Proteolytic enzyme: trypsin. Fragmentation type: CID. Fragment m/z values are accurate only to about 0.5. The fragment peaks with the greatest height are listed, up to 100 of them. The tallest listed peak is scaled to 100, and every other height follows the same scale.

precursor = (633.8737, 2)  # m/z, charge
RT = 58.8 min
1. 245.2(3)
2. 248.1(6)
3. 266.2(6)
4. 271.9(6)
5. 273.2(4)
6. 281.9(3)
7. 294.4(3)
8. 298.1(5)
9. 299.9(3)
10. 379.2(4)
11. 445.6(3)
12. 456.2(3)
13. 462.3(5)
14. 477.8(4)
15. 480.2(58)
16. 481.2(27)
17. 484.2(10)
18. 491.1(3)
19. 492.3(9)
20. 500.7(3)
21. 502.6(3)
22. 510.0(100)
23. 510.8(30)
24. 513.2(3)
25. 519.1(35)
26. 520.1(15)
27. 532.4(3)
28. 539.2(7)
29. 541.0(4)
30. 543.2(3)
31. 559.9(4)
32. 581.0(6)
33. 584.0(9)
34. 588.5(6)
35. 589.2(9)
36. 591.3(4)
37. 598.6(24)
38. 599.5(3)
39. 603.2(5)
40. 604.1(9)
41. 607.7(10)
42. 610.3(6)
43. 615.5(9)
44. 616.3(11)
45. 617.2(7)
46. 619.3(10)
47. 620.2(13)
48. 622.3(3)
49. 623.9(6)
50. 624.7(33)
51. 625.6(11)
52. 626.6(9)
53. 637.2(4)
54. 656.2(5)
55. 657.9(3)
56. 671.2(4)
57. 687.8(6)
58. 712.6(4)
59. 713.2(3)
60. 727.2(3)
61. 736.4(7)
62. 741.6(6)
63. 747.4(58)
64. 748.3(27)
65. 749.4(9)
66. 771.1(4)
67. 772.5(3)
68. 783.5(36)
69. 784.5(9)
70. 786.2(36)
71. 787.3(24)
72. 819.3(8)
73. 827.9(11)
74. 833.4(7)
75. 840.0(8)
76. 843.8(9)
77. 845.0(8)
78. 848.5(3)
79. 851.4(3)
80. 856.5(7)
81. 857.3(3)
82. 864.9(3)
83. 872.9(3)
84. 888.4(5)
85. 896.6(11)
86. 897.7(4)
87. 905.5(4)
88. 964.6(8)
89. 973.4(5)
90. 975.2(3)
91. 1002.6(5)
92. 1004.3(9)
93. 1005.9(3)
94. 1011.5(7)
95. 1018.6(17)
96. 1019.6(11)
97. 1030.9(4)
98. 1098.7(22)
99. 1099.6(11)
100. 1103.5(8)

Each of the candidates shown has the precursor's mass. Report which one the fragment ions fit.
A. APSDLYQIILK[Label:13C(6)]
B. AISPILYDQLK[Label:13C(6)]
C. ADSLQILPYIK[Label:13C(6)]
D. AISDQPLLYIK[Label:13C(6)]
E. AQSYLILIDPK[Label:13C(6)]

(A)

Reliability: very strong
Assignments: y2 (266.2) | y3 (379.2) | y4 (492.3) | y6 (783.5) | y7 (896.6) | y8 (1011.5) | y9 (1098.7) | y10++ (598.6) | b5 (484.2) | b8 (888.4) | a6 (619.3) | a7 (747.4) | prec-H2O++ (624.7) | y6 13C (784.5) | y7 13C (897.7) | y9 13C (1099.6)